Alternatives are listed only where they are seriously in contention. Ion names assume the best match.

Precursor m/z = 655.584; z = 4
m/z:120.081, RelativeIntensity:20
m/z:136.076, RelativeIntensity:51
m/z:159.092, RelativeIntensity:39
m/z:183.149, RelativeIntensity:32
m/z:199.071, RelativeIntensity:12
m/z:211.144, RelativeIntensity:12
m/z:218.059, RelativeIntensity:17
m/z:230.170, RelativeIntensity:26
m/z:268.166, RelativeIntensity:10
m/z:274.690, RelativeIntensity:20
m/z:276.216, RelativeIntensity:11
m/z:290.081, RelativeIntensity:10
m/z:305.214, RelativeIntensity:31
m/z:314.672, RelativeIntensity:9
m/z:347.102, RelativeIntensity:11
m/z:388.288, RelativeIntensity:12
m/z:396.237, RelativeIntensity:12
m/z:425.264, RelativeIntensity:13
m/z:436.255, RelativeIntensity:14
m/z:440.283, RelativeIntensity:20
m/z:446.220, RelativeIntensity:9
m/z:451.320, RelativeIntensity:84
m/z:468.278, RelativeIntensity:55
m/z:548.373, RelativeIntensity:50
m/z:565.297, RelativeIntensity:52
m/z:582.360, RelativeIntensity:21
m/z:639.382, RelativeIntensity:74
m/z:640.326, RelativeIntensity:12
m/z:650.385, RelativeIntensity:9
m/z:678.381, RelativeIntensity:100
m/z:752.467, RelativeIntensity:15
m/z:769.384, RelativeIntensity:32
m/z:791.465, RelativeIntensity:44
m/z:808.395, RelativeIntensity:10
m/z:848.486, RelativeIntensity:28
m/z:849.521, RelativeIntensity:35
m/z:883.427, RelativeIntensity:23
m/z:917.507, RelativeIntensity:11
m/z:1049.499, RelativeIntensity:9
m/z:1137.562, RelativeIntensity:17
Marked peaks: 183.15: int PL-CO, 211.14: int PL, 218.06: int GC(cam), 268.17: int PLG, 290.08: int C(cam)E, 305.21: cleaved tag, 347.10: int GC(cam)E, 425.26: y5(2+), 436.26: b1, 451.32: y1, 565.30: b2, 582.36: y2, 639.38: y3, 650.39: a3, 678.38: b3, 752.47: y4, 791.47: b4, 848.49: b5, 849.52: y5, 1137.56: b7
Best candidate: (tmtpro)-MELLGC(cam)ELSGC(cam)SEPLGMK(tmtpro)
Conf.: high
Other candidates: none found
Modified residues: a TMTpro tag on the N-terminus, carbamidomethylation on C6, carbamidomethylation on C11 and a TMTpro tag on K18
Theoretical neutral mass: 2618.3073 Da
Share of listed intensity explained: 59%
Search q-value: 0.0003
Organism: Homo sapiens

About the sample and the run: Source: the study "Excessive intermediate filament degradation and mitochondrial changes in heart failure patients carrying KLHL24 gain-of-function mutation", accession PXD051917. organism=Homo sapiens. Protease: trypsin. Note that the data were acquired on Orbitrap Exploris 480 with HCD fragmentation.